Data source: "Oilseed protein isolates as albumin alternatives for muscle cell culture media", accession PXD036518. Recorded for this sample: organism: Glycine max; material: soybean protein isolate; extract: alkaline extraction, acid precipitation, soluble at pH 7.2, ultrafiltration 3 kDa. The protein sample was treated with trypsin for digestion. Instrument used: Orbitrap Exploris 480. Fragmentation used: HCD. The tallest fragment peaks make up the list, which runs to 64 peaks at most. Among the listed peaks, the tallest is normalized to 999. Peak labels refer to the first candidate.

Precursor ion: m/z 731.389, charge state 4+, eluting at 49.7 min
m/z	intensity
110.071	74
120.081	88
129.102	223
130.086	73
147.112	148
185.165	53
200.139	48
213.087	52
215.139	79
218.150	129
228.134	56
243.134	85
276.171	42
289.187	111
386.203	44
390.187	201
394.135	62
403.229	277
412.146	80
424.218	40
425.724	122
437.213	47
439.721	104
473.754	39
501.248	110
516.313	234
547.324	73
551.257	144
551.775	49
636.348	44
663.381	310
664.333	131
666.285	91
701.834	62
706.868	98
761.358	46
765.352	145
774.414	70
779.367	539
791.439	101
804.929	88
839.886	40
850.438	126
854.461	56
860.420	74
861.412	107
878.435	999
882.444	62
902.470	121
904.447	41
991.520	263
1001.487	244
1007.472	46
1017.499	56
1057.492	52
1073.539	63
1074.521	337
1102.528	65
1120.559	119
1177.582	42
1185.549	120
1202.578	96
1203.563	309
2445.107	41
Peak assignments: 147.112 -> y1, 218.150 -> y2, 904.447 -> y8, 1001.487 -> y9, 501.248 -> y9 2+, 1102.528 -> y10, 551.775 -> y10 2+, 276.171 -> b2, 547.324 -> b5, 706.868 -> b13 2+, 804.929 -> b15 2+, 854.461 -> b16 2+, 902.470 -> b25 3+, 129.102 -> y1-H2O, 130.086 -> y1-NH3, 200.139 -> y2-H2O, 386.203 -> y7-H2O 2+, 120.081 -> imm. F
Likeliest peptide: FKVATPANWKPGDPVVITPDVTNEQAK
Match confidence: highly likely
Modifications: none | Calculated monoisotopic mass: 2921.5287 Da | Intensity explained: 22% | Bonds covered: 10 of 26 | Neutral mass: 2921.527 Da | Order not fixed by the main ion series: F1-K2, V3-T5, P6-D13, P14-V15, D20-Q25